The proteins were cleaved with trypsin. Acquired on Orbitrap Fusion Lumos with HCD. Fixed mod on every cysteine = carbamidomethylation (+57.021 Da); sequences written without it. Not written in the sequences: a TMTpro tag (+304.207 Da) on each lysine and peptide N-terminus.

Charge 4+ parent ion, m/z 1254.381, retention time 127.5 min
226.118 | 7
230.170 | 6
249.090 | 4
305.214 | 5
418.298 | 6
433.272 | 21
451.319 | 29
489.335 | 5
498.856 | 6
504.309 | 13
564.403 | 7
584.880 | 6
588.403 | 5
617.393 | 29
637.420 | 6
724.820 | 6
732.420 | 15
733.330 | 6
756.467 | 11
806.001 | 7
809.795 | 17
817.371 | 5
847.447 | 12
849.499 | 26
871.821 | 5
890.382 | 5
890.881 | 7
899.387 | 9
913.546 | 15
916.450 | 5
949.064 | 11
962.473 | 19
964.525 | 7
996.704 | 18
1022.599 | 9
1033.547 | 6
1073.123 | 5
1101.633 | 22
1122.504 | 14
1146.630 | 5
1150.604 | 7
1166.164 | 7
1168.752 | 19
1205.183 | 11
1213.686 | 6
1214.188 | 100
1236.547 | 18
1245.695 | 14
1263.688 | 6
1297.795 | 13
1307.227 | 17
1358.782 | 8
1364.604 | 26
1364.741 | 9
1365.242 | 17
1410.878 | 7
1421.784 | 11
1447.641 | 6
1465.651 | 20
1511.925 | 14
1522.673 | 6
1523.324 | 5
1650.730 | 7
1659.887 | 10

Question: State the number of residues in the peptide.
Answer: Number of residues: 37.

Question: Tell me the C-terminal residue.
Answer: It is lysine (K).

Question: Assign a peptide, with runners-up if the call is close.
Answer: QAIDDDCNQTGQM(+15.99)TAGFLDWPQGTFASQVTLEGDKLK, near certain

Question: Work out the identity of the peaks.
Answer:
mz,ion
226.118,internal-PQ
249.090,internal-M(+15.99)T
305.214,intact tag
433.272,b1
451.319,y1
498.856,y3²⁺
504.309,b2
564.403,y2
584.880,y5²⁺
617.393,b3
732.420,b4
756.467,y8²⁺
806.001,y9²⁺
809.795,y17³⁺
847.447,b5
871.821,y18³⁺
913.546,y11²⁺
949.064,y12²⁺
962.473,b6
996.704,y3
1022.599,y13²⁺
1073.123,y14²⁺
1101.633,y15²⁺
1122.504,b7
1168.752,y5
1205.183,y17-H2O²⁺
1214.188,y17²⁺
1236.547,b8
1297.795,y6
1307.227,y18²⁺
1364.604,b9
1364.741,y19²⁺
1365.242,y19²⁺ isotope
1410.878,y7
1447.641,b10-H2O
1465.651,b10
1511.925,y8
1522.673,b11
1523.324,y22²⁺
1650.730,b12

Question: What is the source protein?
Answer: Electron transfer flavoprotein subunit beta (ETFB, P38117), residues 125 to 161.